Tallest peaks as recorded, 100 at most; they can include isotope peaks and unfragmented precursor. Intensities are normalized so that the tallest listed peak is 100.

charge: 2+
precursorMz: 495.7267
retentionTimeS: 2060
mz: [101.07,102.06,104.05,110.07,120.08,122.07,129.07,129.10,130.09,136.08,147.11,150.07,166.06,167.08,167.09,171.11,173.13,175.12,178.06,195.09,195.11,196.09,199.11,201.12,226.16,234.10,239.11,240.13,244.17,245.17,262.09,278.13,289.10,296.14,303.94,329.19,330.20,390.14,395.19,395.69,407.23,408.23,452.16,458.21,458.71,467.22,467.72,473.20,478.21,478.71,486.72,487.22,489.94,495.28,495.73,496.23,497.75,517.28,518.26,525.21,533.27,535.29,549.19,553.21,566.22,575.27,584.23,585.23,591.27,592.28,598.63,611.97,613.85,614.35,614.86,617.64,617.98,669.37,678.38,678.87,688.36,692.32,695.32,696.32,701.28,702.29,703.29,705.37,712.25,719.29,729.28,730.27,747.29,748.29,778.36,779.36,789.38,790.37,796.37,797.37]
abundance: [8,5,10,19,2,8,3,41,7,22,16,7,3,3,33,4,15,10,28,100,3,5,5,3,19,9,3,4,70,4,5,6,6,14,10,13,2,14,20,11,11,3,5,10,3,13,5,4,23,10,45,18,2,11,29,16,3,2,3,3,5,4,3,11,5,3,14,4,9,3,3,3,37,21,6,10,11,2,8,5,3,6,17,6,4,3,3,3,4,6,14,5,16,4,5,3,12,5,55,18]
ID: GHTC(cam)QYPK (prob. 0.99)
Formula: C42H63N13O13S | Monoisotopic mass: 989.4389 Da | Intensity explained: 64% | Backbone bonds with an ion: 7 of 7 | Species: Mus musculus | Peptide ends: one end was not made by the enzyme
Assigned peaks:
* 101.07 = immonium Q
* 110.07 = immonium H
* 129.10 = y1-18
* 130.09 = y1-17
* 136.08 = immonium Y
* 147.11 = y1
* 167.09 = a2
* 195.09 = b2
* 196.09 = b2 iso1
* 226.16 = y2-18
* 239.11 = HT internal
* 244.17 = y2
* 245.17 = y2 iso1
* 262.09 = TC(cam) internal
* 278.13 = b3-18
* 289.10 = C(cam)Q internal
* 296.14 = b3
* 390.14 = TC(cam)Q internal
* 407.23 = y3
* 408.23 = y3 iso1
* 452.16 = C(cam)QY internal
* 458.21 = y7-18^2
* 458.71 = y7-18^2 iso1
* 467.22 = y7^2
* 467.72 = y7^2 iso1
* 486.72 = prec-18^2
* 487.22 = prec-18^2 iso1
* 495.73 = prec^2
* 496.23 = prec^2 iso1
* 517.28 = y4-18
* 518.26 = y4-17
* 535.29 = y4
* 553.21 = TC(cam)QY internal
* 566.22 = b5-18
* 584.23 = b5
* 585.23 = b5 iso1
* 695.32 = y5
* 696.32 = y5 iso1
* 719.29 = a6
* 729.28 = b6-18
* 747.29 = b6
* 748.29 = b6 iso1
* 778.36 = y6-18
* 779.36 = y6-18 iso1
* 796.37 = y6
* 797.37 = y6 iso1

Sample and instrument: Taxon: Mus musculus. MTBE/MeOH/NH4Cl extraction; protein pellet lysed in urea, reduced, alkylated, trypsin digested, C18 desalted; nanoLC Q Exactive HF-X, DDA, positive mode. The sample: genotype: wild type; health: healthy. The sample was digested using trypsin. The measurements used Q Exactive HF-X as the mass spectrometer and HCD for fragmentation.